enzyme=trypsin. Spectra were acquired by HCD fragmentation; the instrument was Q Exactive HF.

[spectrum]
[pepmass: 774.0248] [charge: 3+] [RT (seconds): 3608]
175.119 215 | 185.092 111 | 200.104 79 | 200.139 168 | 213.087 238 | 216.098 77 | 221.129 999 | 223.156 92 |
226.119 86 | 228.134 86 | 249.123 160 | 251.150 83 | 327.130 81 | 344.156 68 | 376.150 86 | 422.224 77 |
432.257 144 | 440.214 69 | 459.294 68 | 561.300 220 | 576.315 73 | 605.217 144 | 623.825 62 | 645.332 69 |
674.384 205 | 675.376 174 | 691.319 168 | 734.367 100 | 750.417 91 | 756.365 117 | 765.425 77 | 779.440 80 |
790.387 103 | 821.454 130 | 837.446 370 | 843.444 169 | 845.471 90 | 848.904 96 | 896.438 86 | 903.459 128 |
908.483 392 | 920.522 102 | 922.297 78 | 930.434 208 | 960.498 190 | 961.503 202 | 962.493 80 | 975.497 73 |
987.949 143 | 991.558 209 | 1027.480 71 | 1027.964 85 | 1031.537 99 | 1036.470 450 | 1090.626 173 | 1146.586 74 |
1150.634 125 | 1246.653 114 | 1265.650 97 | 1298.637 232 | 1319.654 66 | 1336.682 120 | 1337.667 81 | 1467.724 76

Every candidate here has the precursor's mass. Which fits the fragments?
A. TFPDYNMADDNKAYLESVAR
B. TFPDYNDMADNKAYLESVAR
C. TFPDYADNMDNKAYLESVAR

TFPDYNDMADNKAYLESVAR, option B.

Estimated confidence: 99%
Labelled peaks: y1 +R = 175.12, y4 +SVA = 432.26, y5 +E = 561.30, y6 +L = 674.38, y7 +Y = 837.45, y8 +A = 908.48, y11 +DNK = 1265.65, y12 +A = 1336.68, y13 +M = 1467.72, y13^2 = 734.37, y15^2 +ND = 848.90, y16^2 +Y = 930.43, y17^2 +D = 987.95, y18^2 +P = 1036.47, y18^3 = 691.32, b2 +TF = 249.12, y12-17 = 1319.65, y18-17^2 = 1027.96, a2 = 221.13, internal-PD-28 = 185.09, internal-KA = 200.14, internal-PD = 213.09, internal-PDY = 376.15, internal-PDYND = 605.22